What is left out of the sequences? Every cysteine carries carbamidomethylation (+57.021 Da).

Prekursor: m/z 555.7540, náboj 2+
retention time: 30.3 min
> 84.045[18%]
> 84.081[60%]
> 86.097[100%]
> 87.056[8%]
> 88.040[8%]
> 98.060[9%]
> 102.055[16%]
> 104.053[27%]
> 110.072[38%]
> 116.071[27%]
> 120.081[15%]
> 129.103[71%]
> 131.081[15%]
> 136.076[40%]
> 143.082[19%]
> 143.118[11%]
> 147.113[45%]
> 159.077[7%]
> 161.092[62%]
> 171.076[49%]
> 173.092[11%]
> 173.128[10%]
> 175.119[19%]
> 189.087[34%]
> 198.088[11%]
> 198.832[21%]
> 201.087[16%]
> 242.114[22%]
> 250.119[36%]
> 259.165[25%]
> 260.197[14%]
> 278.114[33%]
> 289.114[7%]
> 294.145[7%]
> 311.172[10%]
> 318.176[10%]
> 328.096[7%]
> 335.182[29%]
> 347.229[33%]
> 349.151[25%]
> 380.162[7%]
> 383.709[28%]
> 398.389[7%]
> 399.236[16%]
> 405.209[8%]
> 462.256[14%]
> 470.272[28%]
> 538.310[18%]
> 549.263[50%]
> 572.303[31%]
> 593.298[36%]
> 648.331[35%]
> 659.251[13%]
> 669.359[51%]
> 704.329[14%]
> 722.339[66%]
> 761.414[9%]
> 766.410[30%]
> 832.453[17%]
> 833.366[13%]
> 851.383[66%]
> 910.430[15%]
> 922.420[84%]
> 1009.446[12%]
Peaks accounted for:
84.045  immonium E-H2O
84.081  immonium K-NH3
86.097  immonium L/I
88.040  immonium D
102.055  immonium E
104.053  immonium M
129.103  y1-H2O
131.081  internal SA-CO
147.113  y1
159.077  internal SA
161.092  a2
171.076  b2-H2O
173.092  internal AE-CO
189.087  b2
201.087  internal AE
242.114  b3-H2O
260.197  y2
347.229  y3
462.256  y4
593.298  y5
704.329  y6-H2O
722.339  y6
833.366  y7-H2O
851.383  y7
922.420  y8
1009.446  y9
Sequence: TSAEEMDSLK (prob. 0.99)
Modifications: none
Chemical formula: C44H75N11O20S
Monoisotopic mass: 1109.4911 Da
Backbone bonds with an ion: 9 of 9
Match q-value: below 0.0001
Source protein: Cytidylyltransferase (FUT82_00120, A0A0B7GWJ9)
Residues: 314-323
Measured neutral mass: 1109.493 Da
Order not fixed by the main ion series: none

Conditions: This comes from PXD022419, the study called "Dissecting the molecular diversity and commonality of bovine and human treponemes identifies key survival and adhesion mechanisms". Sample details: organism: Treponema phagedenis; material: cell pellet. The digest was prepared with trypsin. MS/MS acquired on Q Exactive.